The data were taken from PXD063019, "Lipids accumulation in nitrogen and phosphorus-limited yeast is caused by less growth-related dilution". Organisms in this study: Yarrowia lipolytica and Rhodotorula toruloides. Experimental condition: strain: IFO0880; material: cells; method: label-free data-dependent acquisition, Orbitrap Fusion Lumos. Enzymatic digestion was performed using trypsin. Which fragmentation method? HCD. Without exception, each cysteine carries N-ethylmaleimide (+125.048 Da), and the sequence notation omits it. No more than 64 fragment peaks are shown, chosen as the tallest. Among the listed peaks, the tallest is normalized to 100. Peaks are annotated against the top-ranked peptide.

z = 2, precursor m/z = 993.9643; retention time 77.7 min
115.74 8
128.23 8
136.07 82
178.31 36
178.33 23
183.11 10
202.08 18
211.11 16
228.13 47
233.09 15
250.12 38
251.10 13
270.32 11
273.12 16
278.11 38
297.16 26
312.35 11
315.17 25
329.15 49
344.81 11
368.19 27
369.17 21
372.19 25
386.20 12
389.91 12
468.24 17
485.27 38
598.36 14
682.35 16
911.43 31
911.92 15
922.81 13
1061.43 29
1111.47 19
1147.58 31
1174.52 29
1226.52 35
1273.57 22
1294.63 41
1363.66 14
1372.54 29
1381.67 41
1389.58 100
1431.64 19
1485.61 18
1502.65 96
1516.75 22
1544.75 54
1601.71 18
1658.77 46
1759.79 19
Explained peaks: y2 +YF = 329.15, y8 = 1111.47, y9 +D = 1226.52, y10 +Y = 1389.58, y11 +I = 1502.65, y12 +V = 1601.71, y14 +SA = 1759.79, b2 +LN = 228.13, b3 +S = 315.17, b4 +A = 386.20, b5 +V = 485.27, b6 +I = 598.36, b10 = 1147.58, b11 +F = 1294.63, b12 +S = 1381.67, b13 +Y = 1544.75, b14 +N = 1658.77, b15^2 +Y = 911.43, y10-NH3 = 1372.54, y11-NH3 = 1485.61, b2-NH3 = 211.11, b3-H2O = 297.16, b4-H2O = 368.19, b4-NH3 = 369.17, b5-NH3 = 468.24, b12-H2O = 1363.66, b12-H2O^2 = 682.35, a13 = 1516.75, int. NS = 202.08, int. SY-H2O = 233.09, int. YN-CO = 250.12, int. SY = 251.10, int. NSA = 273.12, int. YN = 278.11, int. NSAV = 372.19, imm. Y = 136.07
Leading candidate: LNSAVIYDRDFSYNYF (confidence 99%)
Formula: C93H127N21O28
Calculated monoisotopic mass: 1985.9159 Da
Matched intensity: 82%
Neutral mass: 1985.914 Da
Termini: one end was not made by the enzyme
Order taken from the database: L1-N2, R9-D10